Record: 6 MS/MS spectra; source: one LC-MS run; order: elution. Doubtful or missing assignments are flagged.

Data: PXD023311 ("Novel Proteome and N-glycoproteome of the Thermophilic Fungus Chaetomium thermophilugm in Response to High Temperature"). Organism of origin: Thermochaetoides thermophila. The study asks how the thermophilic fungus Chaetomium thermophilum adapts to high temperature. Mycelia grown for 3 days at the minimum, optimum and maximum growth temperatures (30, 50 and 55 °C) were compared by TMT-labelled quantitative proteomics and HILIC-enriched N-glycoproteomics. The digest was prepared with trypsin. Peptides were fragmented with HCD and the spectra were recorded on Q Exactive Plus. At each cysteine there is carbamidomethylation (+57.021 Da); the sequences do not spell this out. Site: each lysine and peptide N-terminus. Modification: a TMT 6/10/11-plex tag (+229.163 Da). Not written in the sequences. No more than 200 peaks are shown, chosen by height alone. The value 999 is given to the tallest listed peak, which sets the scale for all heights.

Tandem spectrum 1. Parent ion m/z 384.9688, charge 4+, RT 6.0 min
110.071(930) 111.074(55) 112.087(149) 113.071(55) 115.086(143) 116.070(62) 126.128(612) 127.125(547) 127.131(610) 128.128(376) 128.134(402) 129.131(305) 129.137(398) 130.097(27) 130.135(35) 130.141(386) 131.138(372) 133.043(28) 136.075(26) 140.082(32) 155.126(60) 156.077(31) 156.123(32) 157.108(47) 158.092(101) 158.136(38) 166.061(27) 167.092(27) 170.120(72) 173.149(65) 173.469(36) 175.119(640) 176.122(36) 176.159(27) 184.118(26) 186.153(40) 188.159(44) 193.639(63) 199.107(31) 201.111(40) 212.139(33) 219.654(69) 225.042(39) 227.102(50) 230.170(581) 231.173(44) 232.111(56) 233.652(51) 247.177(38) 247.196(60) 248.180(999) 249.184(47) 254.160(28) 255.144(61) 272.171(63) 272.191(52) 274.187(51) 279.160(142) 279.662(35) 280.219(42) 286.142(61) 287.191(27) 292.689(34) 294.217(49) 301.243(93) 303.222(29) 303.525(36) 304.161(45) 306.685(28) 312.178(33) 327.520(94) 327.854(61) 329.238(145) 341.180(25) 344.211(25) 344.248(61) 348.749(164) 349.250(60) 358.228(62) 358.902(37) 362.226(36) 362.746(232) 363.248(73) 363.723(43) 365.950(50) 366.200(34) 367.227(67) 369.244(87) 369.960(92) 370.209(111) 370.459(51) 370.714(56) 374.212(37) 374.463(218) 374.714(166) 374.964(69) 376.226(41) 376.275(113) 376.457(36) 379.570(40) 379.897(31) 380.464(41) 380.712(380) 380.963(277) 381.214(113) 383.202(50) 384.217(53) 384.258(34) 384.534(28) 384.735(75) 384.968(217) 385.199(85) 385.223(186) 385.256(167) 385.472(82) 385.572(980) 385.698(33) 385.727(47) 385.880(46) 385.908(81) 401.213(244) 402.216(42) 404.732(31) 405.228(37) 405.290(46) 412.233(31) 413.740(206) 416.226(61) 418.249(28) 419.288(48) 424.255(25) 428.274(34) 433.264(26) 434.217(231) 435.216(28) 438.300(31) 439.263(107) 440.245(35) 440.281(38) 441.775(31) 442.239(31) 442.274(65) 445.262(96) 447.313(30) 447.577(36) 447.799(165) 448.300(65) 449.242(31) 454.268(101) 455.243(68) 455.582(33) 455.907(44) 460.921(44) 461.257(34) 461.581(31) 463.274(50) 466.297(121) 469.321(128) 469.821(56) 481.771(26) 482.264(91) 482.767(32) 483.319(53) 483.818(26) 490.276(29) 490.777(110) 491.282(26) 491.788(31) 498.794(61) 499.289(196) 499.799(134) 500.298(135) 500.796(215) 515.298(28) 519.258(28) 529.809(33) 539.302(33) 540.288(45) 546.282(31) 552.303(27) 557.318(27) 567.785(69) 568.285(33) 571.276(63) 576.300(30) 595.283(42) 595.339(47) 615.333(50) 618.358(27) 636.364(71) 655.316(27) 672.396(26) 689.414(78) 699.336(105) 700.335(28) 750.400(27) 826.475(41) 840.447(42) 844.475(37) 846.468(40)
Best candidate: RPERPDRPER 0.75
Peak labels:
m/z 112.087: Imm-R-NH3
m/z 126.128: tag reporter
m/z 127.125: tag reporter
m/z 127.131: tag reporter
m/z 128.128: tag reporter
m/z 128.134: tag reporter
m/z 129.131: tag reporter
m/z 129.137: tag reporter
m/z 130.135: tag reporter
m/z 130.141: tag reporter
m/z 131.138: tag reporter
m/z 157.108: y1-H2O
m/z 158.092: y1-NH3
m/z 175.119: y1
m/z 176.122: y1+i
m/z 193.639: b1^2
m/z 201.111: y3^2
m/z 230.170: whole tag
m/z 231.173: whole tag+i
m/z 233.652: b2-NH3^2
m/z 279.160: y4^2
m/z 279.662: y4^2+i
m/z 304.161: y2
m/z 306.685: b3^2
m/z 327.520: b6^3
m/z 327.854: b6^3+i
m/z 376.226: b4-NH3^2
m/z 380.464: precursor-H2O^4
m/z 380.712: precursor-NH3^4
m/z 380.963: precursor-NH3^4+i
m/z 381.214: precursor-NH3^4+2i
m/z 383.202: y3-H2O
m/z 384.968: precursor^4
m/z 401.213: y3
m/z 402.216: y3+i
m/z 424.255: b5-H2O^2
m/z 433.264: b5^2
m/z 466.297: b2-NH3
m/z 481.771: b6-H2O^2
m/z 482.264: b6-NH3^2
m/z 482.767: b6-NH3^2+i
m/z 483.319: b2
m/z 490.777: b6^2
m/z 491.282: b6^2+i
m/z 491.788: b6^2+2i
m/z 519.258: y8-NH3^2
m/z 539.302: y4-H2O
m/z 540.288: y4-NH3
m/z 557.318: y4
m/z 567.785: y9-NH3^2
m/z 568.285: y9-NH3^2+i
m/z 576.300: y9^2
m/z 595.283: internal-PERPD
m/z 595.339: b3-NH3
m/z 655.316: y5-NH3

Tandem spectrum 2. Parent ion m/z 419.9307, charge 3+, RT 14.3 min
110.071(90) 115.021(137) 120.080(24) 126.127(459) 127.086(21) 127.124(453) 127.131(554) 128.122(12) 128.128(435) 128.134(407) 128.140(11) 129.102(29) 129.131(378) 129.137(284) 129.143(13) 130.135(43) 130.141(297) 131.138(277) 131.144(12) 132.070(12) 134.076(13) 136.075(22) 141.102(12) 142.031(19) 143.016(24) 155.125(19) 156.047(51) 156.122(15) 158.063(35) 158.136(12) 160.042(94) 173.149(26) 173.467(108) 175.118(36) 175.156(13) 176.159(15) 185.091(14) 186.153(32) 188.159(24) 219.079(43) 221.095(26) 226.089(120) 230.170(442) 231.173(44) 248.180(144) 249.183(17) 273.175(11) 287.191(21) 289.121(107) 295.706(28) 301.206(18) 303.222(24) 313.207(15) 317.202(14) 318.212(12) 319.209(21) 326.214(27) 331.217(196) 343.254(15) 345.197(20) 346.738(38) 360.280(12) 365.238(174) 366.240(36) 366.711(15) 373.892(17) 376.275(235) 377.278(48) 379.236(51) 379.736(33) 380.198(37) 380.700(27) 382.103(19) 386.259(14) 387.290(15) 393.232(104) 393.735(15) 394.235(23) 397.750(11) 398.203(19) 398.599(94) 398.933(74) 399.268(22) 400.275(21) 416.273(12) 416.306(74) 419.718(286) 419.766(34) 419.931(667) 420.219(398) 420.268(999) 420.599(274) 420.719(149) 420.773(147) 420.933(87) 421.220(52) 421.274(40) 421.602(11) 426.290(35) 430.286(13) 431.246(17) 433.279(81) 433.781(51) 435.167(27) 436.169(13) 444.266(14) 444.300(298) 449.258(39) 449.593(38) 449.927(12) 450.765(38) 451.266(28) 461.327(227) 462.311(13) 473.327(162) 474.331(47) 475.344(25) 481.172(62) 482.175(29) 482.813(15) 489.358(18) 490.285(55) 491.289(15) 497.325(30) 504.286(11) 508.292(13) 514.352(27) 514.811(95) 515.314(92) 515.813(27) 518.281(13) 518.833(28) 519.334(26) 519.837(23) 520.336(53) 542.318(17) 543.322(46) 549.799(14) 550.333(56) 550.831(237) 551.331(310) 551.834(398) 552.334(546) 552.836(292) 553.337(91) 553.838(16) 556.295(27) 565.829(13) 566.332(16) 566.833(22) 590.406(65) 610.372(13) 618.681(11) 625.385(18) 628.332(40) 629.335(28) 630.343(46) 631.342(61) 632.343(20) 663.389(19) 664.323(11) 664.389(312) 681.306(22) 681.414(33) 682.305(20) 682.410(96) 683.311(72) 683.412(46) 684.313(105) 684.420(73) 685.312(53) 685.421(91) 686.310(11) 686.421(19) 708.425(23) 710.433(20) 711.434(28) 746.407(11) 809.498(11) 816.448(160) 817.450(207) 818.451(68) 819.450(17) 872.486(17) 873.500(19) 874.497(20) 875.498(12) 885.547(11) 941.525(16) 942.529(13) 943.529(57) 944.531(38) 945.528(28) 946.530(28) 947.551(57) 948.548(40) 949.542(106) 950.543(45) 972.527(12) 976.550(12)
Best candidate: unknown

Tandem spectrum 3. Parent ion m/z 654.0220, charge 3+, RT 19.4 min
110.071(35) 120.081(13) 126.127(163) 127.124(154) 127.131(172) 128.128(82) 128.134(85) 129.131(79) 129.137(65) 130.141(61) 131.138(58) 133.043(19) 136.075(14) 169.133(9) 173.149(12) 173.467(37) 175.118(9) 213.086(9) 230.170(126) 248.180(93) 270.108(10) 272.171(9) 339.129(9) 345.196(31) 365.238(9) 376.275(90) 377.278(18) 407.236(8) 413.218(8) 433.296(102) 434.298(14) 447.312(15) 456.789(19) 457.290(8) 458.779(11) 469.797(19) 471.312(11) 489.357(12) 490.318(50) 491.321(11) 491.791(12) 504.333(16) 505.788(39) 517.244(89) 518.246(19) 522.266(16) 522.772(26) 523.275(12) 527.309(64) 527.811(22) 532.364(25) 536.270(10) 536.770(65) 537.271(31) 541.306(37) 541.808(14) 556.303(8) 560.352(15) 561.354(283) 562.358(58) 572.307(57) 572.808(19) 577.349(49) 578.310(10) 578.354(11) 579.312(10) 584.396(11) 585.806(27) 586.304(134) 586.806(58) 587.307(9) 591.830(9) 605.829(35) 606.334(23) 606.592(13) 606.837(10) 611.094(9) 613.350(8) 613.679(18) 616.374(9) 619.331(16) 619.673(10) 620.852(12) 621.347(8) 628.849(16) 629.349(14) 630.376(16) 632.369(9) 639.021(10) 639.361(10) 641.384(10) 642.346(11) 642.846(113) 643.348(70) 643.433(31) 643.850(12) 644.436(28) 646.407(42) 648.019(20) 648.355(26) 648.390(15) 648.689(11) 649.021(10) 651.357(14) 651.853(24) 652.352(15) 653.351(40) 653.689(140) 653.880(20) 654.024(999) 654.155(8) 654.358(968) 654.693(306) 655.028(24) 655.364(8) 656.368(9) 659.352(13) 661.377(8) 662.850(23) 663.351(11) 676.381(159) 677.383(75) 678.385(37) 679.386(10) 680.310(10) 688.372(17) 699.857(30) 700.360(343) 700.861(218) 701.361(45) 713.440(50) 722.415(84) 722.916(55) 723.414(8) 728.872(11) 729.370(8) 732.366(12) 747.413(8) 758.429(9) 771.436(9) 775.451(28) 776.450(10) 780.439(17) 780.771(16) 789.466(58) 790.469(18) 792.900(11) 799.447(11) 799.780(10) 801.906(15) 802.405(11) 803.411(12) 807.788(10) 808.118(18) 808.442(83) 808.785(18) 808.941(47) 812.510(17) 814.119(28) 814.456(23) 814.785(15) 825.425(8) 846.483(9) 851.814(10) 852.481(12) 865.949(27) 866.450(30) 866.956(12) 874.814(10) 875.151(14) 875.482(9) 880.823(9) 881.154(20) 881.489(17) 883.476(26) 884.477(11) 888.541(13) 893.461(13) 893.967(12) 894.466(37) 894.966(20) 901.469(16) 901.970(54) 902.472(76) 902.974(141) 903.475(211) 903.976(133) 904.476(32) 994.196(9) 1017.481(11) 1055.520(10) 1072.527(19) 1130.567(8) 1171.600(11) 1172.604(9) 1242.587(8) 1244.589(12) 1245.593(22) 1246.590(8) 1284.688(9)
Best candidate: no confident match

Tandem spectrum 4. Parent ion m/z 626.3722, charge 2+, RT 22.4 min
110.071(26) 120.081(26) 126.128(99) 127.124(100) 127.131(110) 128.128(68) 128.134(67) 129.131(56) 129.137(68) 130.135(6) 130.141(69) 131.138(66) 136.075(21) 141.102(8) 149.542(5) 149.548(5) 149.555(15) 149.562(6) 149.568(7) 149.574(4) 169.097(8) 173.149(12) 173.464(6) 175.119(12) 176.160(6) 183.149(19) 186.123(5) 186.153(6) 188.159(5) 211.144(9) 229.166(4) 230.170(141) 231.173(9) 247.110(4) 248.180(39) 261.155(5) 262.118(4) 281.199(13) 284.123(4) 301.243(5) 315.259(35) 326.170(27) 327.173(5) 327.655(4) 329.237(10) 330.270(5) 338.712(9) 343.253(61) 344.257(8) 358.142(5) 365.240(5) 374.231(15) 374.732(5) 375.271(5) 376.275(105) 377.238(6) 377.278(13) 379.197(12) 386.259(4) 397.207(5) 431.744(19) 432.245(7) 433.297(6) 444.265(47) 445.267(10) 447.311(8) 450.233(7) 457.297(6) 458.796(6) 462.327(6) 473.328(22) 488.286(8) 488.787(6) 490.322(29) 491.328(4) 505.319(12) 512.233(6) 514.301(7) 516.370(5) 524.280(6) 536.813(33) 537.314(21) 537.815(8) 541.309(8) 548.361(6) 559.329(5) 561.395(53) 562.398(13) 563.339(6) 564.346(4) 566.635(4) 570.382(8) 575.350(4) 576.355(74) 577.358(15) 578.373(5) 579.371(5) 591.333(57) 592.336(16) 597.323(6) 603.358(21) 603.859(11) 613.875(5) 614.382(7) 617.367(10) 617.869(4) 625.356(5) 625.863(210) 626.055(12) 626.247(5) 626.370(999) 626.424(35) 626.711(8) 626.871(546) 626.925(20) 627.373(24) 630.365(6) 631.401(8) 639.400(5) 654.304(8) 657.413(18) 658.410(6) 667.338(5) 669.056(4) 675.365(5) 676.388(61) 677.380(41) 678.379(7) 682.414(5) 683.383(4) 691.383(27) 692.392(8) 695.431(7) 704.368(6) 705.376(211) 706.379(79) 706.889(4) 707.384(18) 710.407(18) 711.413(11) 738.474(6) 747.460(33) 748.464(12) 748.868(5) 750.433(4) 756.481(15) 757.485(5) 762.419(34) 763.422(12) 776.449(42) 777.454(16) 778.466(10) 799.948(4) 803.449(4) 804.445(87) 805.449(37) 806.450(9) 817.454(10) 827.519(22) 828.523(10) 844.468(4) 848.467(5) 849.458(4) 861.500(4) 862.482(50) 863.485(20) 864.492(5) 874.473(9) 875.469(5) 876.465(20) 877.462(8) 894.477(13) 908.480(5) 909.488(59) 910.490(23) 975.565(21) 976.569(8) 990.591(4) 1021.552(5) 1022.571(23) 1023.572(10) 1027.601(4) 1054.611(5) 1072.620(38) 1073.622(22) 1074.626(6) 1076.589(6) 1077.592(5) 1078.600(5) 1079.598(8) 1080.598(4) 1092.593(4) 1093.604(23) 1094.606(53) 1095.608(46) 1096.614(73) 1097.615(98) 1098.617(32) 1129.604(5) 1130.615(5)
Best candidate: LFADAEK 0.95
Explained intensity: 55%
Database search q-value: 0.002
Peak labels:
m/z 120.081: Imm-F
m/z 126.128: tag reporter
m/z 127.124: tag reporter
m/z 127.131: tag reporter
m/z 128.128: tag reporter
m/z 128.134: tag reporter
m/z 129.131: tag reporter
m/z 129.137: tag reporter
m/z 130.135: tag reporter
m/z 130.141: tag reporter
m/z 131.138: tag reporter
m/z 230.170: whole tag
m/z 231.173: whole tag+i
m/z 315.259: a1
m/z 343.253: b1
m/z 344.257: b1+i
m/z 376.275: y1
m/z 377.278: y1+i
m/z 462.327: a2
m/z 488.286: y2-NH3
m/z 490.322: b2
m/z 491.328: b2+i
m/z 505.319: y2
m/z 559.329: y3-NH3
m/z 576.355: y3
m/z 577.358: y3+i
m/z 617.367: precursor-H2O^2
m/z 617.869: precursor-H2O^2+i
m/z 626.370: precursor^2
m/z 626.871: precursor^2+i
m/z 627.373: precursor^2+2i
m/z 676.388: b4
m/z 691.383: y4
m/z 692.392: y4+i
m/z 762.419: y5
m/z 763.422: y5+i
m/z 848.467: a6
m/z 876.465: b6
m/z 877.462: b6+i
m/z 909.488: y6
m/z 910.490: y6+i

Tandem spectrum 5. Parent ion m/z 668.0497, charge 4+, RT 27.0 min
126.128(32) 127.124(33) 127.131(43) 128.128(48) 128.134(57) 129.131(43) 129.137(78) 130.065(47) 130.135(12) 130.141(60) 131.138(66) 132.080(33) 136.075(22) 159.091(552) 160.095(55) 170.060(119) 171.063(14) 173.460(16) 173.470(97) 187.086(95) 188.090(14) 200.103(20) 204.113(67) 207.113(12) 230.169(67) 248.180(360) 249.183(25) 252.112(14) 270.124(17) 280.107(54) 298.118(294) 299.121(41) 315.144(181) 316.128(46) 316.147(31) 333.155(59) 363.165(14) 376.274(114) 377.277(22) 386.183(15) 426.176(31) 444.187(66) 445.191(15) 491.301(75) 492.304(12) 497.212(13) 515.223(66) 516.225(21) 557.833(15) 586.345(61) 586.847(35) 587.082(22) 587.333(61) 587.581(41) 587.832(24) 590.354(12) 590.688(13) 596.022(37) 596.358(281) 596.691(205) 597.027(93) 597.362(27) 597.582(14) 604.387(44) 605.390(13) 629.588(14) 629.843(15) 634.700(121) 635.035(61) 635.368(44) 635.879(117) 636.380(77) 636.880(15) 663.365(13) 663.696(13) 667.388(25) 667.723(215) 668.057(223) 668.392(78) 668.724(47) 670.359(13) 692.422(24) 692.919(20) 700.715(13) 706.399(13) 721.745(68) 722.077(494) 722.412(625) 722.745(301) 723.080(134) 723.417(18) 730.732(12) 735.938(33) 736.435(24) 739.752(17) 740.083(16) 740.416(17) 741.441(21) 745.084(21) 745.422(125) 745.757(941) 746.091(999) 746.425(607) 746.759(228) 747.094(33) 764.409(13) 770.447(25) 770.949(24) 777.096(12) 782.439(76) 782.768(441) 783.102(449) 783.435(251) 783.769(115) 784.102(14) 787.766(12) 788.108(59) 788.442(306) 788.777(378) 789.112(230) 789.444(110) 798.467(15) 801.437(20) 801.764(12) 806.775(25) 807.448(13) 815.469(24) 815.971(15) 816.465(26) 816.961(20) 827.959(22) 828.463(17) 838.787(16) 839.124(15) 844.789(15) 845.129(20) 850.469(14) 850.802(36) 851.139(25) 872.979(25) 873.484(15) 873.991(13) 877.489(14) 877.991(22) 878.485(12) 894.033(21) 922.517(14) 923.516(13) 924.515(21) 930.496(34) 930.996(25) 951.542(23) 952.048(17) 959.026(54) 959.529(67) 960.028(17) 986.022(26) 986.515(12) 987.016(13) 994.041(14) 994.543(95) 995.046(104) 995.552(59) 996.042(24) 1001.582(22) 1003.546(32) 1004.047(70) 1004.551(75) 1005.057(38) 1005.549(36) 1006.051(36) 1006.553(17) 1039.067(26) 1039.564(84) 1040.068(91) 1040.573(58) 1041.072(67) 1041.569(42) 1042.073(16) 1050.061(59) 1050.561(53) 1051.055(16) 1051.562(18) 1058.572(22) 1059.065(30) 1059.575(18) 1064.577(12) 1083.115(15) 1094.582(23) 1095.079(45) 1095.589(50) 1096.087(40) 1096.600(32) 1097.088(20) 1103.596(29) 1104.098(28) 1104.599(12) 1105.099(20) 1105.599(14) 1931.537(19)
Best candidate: none found

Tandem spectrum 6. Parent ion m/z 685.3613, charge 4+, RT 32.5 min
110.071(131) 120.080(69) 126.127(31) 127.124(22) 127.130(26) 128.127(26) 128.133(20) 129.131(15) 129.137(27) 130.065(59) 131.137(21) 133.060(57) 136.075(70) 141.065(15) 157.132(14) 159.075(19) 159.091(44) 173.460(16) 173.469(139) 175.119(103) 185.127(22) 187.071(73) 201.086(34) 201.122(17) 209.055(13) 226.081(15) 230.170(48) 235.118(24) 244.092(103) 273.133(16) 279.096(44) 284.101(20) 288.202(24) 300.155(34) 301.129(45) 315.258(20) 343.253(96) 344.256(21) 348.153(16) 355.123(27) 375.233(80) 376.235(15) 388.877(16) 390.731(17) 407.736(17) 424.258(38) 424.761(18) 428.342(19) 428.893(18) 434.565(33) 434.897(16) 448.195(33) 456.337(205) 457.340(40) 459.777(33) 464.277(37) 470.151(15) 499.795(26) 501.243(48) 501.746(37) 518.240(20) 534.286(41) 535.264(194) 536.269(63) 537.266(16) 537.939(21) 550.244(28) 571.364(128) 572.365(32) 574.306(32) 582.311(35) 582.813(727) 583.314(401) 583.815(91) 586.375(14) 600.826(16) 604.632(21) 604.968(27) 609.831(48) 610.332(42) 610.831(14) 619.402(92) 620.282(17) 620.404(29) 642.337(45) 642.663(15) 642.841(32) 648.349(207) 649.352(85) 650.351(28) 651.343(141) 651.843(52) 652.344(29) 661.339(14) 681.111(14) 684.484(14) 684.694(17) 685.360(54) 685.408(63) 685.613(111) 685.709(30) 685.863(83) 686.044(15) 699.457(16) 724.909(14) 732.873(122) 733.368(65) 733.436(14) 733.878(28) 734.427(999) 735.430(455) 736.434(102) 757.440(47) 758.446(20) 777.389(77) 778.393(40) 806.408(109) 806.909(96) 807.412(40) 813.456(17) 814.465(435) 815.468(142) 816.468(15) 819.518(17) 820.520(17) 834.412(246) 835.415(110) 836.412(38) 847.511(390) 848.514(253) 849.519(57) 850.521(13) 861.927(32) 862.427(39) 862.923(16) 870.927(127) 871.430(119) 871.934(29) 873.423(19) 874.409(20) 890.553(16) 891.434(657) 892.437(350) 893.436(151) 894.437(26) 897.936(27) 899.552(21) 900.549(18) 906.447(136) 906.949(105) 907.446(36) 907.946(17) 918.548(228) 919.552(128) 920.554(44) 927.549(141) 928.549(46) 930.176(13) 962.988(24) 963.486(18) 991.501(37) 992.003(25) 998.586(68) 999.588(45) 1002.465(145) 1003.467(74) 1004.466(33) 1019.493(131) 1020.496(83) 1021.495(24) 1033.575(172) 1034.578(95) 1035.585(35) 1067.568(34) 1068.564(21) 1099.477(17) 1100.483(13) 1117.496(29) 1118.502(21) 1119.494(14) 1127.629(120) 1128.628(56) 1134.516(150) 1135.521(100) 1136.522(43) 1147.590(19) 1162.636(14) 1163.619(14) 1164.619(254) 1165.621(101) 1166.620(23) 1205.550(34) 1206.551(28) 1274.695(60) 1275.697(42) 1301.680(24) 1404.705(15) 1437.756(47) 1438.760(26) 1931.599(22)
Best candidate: no confident match
Seems to contain ions of: LIYDLADQGGELCSLR (3+, m/z 684.69): y1 175.119, y2 288.202, y3 375.233, b2 456.337, y4 535.264, b3 619.402, y5 648.349, b4 734.427, y6 777.389, y7 834.412, b5 847.511, y8 891.434, b6 918.548, y9 1019.493, b7 1033.575, y10 1134.516, y11 1205.550